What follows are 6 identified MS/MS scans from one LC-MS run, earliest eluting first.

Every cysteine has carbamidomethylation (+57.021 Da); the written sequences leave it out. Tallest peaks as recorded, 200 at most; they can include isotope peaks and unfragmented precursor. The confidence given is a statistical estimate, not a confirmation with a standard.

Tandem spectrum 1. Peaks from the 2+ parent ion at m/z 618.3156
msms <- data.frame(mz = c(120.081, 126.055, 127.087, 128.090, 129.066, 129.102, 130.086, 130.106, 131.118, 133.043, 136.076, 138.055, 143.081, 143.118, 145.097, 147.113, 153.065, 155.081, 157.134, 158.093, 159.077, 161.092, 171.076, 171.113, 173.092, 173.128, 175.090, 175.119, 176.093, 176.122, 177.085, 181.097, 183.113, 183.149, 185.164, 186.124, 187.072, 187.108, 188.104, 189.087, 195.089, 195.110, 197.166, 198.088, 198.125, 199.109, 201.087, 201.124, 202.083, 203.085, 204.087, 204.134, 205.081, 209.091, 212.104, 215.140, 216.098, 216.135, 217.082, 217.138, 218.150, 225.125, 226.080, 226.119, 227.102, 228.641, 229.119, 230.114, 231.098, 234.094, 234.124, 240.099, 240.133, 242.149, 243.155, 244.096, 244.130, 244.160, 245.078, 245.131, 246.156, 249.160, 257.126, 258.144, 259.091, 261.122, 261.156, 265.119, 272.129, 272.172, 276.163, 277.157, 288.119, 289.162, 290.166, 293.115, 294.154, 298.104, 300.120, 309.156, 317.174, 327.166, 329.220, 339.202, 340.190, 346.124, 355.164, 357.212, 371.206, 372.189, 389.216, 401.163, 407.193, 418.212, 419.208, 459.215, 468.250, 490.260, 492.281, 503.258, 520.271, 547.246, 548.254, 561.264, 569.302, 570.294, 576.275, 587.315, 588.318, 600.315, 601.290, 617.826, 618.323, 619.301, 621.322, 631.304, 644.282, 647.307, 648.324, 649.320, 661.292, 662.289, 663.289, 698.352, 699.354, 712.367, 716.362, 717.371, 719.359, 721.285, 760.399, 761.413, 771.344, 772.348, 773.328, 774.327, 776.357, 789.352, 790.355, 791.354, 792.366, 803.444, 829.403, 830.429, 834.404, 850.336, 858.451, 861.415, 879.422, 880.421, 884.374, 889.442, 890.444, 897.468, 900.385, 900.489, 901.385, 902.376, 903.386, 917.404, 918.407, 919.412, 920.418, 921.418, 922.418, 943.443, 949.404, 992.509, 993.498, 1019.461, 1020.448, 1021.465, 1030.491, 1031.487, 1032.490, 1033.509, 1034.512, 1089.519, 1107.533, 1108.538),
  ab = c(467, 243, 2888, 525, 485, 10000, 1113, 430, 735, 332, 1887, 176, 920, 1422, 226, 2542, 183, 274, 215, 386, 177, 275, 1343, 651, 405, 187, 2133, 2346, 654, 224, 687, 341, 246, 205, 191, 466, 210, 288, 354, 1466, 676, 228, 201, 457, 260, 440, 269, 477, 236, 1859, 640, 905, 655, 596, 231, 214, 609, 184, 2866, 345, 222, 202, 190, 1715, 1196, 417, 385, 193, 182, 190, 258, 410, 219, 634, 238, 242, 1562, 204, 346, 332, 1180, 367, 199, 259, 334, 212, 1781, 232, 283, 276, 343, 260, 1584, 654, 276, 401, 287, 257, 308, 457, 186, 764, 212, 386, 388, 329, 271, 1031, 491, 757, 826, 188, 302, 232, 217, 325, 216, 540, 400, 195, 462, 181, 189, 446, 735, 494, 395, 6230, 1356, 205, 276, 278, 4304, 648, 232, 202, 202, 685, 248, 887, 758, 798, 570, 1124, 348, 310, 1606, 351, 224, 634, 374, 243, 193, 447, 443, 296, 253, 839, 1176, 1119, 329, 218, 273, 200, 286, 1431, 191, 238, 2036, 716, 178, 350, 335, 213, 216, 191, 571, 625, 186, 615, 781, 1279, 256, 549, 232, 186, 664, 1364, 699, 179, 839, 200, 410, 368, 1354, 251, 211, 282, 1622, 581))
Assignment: KDLYEPTQGGK
Confidence: firm
Matched intensity: 41%
Protein's organism: Gallus gallus
Precursor neutral mass: 1234.617 Da
Peak assignments: {"129.10": "y1-H2O", "130.09": "y1-NH3", "130.11": "y1-H2O isotope", "136.08": "imm(Y)", "147.11": "y1", "186.12": "y2-H2O", "187.11": "y2-NH3", "204.13": "y2", "216.14": "a2", "226.12": "b2-H2O", "227.10": "b2-NH3", "244.13": "b2", "245.13": "b2 isotope", "261.16": "y3", "309.16": "int(PTQ-H2O)", "327.17": "int(PTQ)", "329.22": "a3", "339.20": "b3-H2O", "340.19": "b3-NH3", "357.21": "b3", "371.21": "y4-H2O", "372.19": "y4-NH3", "389.22": "y4", "490.26": "y5", "492.28": "a4", "503.26": "b4-NH3", "520.27": "b4", "569.30": "y6-H2O", "570.29": "y6-NH3", "587.32": "y6", "588.32": "y6 isotope", "621.32": "a5", "631.30": "b5-H2O", "649.32": "b5", "698.35": "y7-H2O", "699.35": "y7-H2O isotope", "716.36": "y7", "717.37": "y7 isotope", "829.40": "b7-H2O", "861.42": "y8-H2O", "879.42": "y8", "880.42": "y8 isotope", "992.51": "y9", "1032.49": "b9", "1089.52": "b10", "1107.53": "y10", "1108.54": "y10 isotope"}

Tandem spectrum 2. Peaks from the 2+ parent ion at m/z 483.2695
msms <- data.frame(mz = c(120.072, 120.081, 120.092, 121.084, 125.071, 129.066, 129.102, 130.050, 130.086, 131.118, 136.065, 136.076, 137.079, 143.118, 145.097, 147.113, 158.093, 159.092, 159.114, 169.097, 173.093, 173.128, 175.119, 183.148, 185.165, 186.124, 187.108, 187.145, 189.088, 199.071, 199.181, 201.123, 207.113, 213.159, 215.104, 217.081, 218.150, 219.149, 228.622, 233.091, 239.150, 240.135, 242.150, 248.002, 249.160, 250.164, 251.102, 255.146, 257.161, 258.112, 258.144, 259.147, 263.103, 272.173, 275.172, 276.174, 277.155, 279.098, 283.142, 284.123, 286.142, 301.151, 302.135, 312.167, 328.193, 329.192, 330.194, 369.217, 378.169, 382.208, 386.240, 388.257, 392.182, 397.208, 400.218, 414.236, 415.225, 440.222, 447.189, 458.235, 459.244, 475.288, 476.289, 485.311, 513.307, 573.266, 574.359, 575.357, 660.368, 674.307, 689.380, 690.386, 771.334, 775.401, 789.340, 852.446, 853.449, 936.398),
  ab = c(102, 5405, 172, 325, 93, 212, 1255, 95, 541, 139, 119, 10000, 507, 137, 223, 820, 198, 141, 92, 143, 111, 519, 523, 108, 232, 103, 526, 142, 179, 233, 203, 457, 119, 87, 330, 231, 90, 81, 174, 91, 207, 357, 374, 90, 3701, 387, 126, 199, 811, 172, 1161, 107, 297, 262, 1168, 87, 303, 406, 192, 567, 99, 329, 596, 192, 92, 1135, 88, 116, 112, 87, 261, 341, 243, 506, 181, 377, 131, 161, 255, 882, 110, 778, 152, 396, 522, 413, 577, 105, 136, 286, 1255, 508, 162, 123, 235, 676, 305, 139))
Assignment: LYDVSIQK
Confidence: firm
Matched intensity: 61%
Protein's organism: Gallus gallus
Precursor neutral mass: 964.524 Da
Peak assignments: {"129.10": "y1-H2O", "130.09": "y1-NH3", "136.08": "imm(Y)", "137.08": "imm(Y) isotope", "147.11": "y1", "159.11": "int(VS-CO)", "169.10": "int(VS-H2O)", "173.13": "int(SI-CO)", "187.11": "int(VS)", "201.12": "int(SI)", "215.10": "int(DV)", "242.15": "int(IQ)", "249.16": "a2", "250.16": "a2 isotope", "251.10": "int(YD-CO)", "257.16": "y2-H2O", "258.14": "y2-NH3", "259.15": "y2-NH3 isotope", "275.17": "y2", "276.17": "y2 isotope", "277.16": "b2", "279.10": "int(YD)", "284.12": "int(DVS-H2O)", "302.14": "int(DVS)", "378.17": "int(YDV)", "388.26": "y3", "392.18": "b3", "475.29": "y4", "476.29": "y4 isotope", "574.36": "y5", "689.38": "y6", "690.39": "y6 isotope", "852.45": "y7", "853.45": "y7 isotope"}

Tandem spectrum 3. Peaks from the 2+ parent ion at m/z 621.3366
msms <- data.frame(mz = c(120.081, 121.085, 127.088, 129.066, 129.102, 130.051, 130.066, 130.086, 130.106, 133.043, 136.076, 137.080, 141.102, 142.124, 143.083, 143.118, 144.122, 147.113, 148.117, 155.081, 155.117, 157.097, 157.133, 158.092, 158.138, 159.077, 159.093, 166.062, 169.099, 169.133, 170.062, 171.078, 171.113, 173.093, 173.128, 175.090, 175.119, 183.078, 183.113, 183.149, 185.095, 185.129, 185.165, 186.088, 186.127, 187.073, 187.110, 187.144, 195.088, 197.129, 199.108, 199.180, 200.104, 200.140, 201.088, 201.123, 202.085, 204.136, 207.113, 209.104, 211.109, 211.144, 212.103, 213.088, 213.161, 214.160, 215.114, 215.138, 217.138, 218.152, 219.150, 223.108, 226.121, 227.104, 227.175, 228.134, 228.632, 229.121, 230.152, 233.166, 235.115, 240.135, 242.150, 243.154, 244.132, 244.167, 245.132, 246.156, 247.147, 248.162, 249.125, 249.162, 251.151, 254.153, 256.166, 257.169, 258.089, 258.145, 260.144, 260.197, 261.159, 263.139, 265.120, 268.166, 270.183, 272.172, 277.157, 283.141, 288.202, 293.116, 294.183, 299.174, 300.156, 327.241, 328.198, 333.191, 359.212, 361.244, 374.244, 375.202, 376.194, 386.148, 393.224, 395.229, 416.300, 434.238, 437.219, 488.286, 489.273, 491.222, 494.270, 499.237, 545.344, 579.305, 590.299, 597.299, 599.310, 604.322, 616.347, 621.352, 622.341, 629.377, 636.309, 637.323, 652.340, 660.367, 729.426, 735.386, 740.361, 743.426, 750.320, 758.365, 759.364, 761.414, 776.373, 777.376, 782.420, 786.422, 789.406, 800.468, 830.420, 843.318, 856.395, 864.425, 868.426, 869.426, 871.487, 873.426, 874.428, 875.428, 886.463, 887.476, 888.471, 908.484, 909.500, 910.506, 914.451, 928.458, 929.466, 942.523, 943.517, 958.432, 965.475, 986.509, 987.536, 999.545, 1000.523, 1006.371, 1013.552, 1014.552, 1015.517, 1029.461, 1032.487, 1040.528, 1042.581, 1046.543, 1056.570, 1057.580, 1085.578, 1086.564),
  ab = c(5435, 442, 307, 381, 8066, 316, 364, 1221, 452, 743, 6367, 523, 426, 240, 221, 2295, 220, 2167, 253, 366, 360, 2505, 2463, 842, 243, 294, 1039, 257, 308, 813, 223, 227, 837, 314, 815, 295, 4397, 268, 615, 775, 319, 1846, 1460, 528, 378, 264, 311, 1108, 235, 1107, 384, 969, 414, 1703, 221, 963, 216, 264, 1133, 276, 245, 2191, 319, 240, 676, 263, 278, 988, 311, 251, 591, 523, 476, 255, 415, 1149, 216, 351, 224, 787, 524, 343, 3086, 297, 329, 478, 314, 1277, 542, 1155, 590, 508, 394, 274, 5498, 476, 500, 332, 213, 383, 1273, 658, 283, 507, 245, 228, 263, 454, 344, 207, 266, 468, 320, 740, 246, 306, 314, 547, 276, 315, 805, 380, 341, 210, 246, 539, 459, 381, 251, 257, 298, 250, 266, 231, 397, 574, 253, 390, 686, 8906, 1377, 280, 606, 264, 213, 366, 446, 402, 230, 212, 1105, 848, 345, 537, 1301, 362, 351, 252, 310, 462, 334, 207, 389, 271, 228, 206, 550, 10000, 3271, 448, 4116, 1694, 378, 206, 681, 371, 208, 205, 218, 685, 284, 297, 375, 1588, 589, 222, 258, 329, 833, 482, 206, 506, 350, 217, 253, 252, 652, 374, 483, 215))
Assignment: GVVLPCQLEAR
Confidence: firm
Matched intensity: 29%
Protein's organism: Gallus gallus
Precursor neutral mass: 1240.659 Da
Peak assignments: {"129.10": "a2", "133.04": "imm(C(cam))", "157.10": "b2", "158.09": "y1-NH3", "175.12": "y1", "246.16": "y2", "256.17": "b3", "257.17": "b3 isotope", "375.20": "y3", "386.15": "int(PCQ)", "437.22": "y7^2", "488.29": "y4", "499.24": "int(LPCQ)", "599.31": "y5-NH3", "616.35": "y5", "758.37": "y6-H2O", "759.36": "y6-H2O isotope", "776.37": "y6", "777.38": "y6 isotope", "856.40": "y7-NH3", "873.43": "y7", "874.43": "y7 isotope", "875.43": "y7 2nd isotope", "986.51": "y8", "1085.58": "y9"}

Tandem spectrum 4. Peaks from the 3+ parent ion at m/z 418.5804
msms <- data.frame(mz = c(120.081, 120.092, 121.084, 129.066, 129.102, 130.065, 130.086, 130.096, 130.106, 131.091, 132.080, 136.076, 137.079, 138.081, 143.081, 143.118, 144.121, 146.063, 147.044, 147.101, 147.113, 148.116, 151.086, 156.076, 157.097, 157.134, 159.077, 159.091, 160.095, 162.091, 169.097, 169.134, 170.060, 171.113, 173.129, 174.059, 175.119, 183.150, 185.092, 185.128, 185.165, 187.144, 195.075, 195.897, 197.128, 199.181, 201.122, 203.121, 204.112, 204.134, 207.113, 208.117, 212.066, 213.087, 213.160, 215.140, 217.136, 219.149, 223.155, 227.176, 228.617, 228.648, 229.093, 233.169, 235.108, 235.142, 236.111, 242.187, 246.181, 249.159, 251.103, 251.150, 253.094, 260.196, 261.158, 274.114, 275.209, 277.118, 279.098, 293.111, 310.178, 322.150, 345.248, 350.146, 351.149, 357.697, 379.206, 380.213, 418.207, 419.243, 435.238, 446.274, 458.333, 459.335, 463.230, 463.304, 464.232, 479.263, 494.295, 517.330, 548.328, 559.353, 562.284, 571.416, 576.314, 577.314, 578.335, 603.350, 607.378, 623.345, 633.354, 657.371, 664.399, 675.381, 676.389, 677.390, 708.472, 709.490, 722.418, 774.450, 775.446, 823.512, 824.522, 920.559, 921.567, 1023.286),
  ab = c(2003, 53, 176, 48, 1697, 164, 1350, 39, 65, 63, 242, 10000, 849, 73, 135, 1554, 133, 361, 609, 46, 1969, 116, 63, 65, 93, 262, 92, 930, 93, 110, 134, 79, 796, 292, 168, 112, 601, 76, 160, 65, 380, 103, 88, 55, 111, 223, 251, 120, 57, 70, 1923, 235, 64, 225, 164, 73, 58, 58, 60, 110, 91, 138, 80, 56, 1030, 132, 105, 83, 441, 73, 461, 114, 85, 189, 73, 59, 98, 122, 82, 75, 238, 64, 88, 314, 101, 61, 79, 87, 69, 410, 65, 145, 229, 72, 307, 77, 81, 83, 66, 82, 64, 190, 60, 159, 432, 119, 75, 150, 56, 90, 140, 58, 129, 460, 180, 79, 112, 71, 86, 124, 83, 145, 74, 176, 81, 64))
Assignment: YAVPDHILVVK
Confidence: firm
Matched intensity: 67%
Protein's organism: Gallus gallus
Precursor neutral mass: 1252.719 Da
Peak assignments: {"129.10": "y1-H2O", "130.09": "y1-NH3", "131.09": "y1-NH3 isotope", "136.08": "imm(Y)", "137.08": "imm(Y) isotope", "138.08": "imm(Y) 2nd isotope", "143.12": "int(AV-CO)", "144.12": "int(AV-CO) isotope", "147.11": "y1", "148.12": "y1 isotope", "169.13": "int(VP-CO)", "171.11": "int(AV)", "173.13": "y3^2", "185.09": "int(PD-CO)", "185.17": "int(LV-CO)", "197.13": "int(VP)", "199.18": "int(IL-CO)", "207.11": "a2", "208.12": "a2 isotope", "213.09": "int(PD)", "213.16": "int(LV)", "223.16": "int(HI-CO)", "227.18": "int(IL)", "235.11": "b2", "236.11": "b2 isotope", "246.18": "y2", "251.15": "int(HI)", "253.09": "int(DH)", "345.25": "y3", "350.15": "int(PDH)", "351.15": "int(PDH) isotope", "458.33": "y4", "459.34": "y4 isotope", "463.23": "int(PDHI)", "463.30": "int(HILV)", "464.23": "int(PDHI) isotope", "479.26": "int(DHIL)", "571.42": "y5", "576.31": "int(PDHIL)", "577.31": "int(PDHIL) isotope", "675.38": "int(PDHILV)", "676.39": "int(PDHILV) isotope", "677.39": "int(PDHILV) 2nd isotope", "708.47": "y6", "823.51": "y7", "824.52": "y7 isotope", "920.56": "y8", "921.57": "y8 isotope"}

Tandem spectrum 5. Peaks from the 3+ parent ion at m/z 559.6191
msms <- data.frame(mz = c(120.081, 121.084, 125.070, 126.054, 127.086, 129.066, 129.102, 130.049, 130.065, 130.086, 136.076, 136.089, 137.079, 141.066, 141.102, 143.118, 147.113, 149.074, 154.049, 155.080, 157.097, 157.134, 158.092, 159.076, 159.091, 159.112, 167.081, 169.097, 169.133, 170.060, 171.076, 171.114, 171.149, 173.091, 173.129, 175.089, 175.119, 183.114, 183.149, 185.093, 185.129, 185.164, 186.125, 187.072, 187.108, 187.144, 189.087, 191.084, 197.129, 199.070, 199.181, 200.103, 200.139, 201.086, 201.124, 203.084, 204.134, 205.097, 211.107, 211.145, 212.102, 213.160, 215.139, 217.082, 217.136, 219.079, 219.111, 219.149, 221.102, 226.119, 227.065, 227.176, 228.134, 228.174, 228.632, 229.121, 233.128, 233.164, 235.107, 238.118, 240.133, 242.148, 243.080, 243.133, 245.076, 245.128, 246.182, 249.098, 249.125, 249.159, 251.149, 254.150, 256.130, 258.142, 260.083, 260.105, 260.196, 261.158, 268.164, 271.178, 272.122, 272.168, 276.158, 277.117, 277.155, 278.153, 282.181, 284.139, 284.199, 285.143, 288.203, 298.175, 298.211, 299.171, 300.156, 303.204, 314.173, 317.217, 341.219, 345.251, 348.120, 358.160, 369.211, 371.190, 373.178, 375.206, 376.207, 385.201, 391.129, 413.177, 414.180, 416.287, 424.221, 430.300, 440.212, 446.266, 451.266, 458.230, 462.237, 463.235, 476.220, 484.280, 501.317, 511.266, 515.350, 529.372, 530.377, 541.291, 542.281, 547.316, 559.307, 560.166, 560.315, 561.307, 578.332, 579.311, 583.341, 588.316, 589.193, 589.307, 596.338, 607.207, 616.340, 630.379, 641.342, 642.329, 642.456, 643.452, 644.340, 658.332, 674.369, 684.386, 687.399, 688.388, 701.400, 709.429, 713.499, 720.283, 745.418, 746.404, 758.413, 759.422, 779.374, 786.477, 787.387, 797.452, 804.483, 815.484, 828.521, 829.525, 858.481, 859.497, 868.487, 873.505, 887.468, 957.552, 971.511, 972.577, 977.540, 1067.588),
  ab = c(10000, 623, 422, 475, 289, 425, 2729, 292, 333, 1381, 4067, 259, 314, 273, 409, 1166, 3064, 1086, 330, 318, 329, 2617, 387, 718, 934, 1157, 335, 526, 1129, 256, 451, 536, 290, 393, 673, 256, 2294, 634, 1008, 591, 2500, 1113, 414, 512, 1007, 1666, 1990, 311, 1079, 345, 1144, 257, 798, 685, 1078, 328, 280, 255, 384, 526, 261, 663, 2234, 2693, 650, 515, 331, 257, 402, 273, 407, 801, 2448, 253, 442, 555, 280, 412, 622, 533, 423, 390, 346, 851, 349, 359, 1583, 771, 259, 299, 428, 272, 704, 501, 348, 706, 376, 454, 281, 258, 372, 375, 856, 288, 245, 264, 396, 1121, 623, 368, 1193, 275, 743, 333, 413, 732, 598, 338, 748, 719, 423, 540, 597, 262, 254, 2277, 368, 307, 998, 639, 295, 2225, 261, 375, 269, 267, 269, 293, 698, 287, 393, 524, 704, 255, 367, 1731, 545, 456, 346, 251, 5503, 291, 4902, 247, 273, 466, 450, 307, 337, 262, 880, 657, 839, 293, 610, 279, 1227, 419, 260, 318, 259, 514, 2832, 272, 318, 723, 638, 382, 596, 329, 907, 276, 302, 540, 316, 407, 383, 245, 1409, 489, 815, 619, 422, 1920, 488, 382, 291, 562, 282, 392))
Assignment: SEMSGDLEDALLAVVK
Confidence: firm
Matched intensity: 17%
Protein's organism: Gallus gallus
Precursor neutral mass: 1675.835 Da
Peak assignments: {"129.10": "y1-H2O", "130.09": "y1-NH3", "147.11": "y1", "173.13": "y3^2", "189.09": "a2", "199.07": "b2-H2O", "217.08": "b2", "246.18": "y2", "345.25": "y3", "348.12": "b3", "416.29": "y4", "529.37": "y5", "530.38": "y5 isotope", "589.19": "b6-H2O", "607.21": "b6", "642.46": "y6", "713.50": "y7", "720.28": "b7", "828.52": "y8", "829.53": "y8 isotope", "957.55": "y9"}

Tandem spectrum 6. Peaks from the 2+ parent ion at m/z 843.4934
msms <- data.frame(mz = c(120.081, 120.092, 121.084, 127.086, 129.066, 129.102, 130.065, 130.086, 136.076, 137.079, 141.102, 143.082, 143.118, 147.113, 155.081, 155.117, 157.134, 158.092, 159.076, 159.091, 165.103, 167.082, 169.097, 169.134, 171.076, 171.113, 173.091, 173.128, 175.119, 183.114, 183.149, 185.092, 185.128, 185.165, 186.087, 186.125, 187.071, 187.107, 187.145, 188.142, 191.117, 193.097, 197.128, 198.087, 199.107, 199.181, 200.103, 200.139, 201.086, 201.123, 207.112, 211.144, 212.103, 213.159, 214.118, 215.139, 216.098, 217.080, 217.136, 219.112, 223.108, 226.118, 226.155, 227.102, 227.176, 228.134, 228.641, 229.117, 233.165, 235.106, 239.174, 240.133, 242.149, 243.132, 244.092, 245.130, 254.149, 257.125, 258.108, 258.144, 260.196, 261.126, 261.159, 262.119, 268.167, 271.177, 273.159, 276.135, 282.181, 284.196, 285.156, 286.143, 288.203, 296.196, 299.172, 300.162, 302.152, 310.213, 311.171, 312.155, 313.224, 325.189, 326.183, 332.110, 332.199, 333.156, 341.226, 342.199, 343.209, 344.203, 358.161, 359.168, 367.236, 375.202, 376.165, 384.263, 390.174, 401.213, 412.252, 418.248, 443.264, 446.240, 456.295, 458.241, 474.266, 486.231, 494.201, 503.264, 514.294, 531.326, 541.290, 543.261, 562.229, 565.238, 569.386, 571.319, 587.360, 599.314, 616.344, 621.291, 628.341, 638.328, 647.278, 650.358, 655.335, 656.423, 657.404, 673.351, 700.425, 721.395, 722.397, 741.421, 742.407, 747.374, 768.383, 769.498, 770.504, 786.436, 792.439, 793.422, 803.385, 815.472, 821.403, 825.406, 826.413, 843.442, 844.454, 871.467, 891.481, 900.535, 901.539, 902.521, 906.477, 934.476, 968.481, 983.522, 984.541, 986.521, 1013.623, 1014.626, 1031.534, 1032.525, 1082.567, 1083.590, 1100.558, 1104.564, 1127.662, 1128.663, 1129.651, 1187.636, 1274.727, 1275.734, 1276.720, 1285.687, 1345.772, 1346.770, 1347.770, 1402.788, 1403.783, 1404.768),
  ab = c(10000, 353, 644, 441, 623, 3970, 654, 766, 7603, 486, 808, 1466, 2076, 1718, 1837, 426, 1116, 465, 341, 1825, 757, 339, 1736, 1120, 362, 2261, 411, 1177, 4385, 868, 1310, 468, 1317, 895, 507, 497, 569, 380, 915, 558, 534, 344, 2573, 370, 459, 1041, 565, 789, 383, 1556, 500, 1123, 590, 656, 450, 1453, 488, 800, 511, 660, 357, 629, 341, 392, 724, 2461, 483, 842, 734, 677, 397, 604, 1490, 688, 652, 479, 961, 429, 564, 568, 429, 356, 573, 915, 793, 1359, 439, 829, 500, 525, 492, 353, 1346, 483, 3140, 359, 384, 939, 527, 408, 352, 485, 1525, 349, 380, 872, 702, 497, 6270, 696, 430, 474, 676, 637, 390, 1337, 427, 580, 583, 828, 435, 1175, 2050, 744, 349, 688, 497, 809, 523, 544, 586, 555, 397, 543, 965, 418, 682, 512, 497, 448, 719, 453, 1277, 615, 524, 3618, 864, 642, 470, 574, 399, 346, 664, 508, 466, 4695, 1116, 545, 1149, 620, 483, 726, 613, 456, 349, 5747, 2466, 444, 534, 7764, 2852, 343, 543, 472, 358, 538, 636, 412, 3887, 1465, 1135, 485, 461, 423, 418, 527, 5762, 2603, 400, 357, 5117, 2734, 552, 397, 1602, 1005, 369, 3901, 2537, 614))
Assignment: LGIGAFNLMLSLLPAR
Confidence: firm
Matched intensity: 49%
Protein's organism: Gallus gallus
Precursor neutral mass: 1684.972 Da
Peak assignments: {"120.08": "imm(F)", "121.08": "imm(F) isotope", "129.07": "int(GA)", "141.10": "int(PA-CO)", "143.12": "a2", "158.09": "y1-NH3", "169.10": "int(PA)", "171.11": "b2", "173.13": "int(LS-CO)", "175.12": "y1", "183.11": "int(LS-H2O)", "183.15": "int(LP-CO)", "191.12": "int(AF-CO)", "199.18": "int(LL-CO)", "200.14": "int(NL-CO)", "201.12": "int(LS)", "211.14": "int(LP)", "217.14": "int(LM-CO)", "219.11": "int(AF)", "227.18": "int(LL)", "228.13": "int(NL)", "242.15": "int(IGA)", "245.13": "int(LM)", "262.12": "int(FN)", "276.14": "int(GAF)", "282.18": "int(LPA)", "284.20": "b3", "299.17": "int(GIGA)", "326.18": "y3-NH3", "333.16": "int(AFN)", "343.21": "y3", "375.20": "int(FNL)", "384.26": "a5", "412.25": "b5", "446.24": "int(AFNL)", "456.30": "y4", "569.39": "y5", "769.50": "y7", "770.50": "y7 isotope", "900.54": "y8", "901.54": "y8 isotope", "1013.62": "y9", "1014.63": "y9 isotope", "1127.66": "y10", "1128.66": "y10 isotope", "1274.73": "y11", "1275.73": "y11 isotope", "1345.77": "y12", "1346.77": "y12 isotope", "1347.77": "y12 2nd isotope", "1402.79": "y13", "1403.78": "y13 isotope"}

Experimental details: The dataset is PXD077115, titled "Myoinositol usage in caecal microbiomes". The specimen is from Gallus gallus. Culture cell pellets washed in PBS, lysed in SDS buffer, SDS-PAGE with in-gel trypsin digestion, C18 stage-tip cleanup; label-free LC-MS/MS on Orbitrap; protein-SIP analysis with Sipros4. Experimental condition: material: enrichment culture cell pellet from caecal digesta; treatment: 13C-labelled myo-inositol, 1 mM; dose: 1 mM; time: 8 hour incubation; medium: anaerobic minimal medium, 39 °C. Digestion of the proteins employed trypsin. Which instrument and fragmentation? Q Exactive HF and HCD.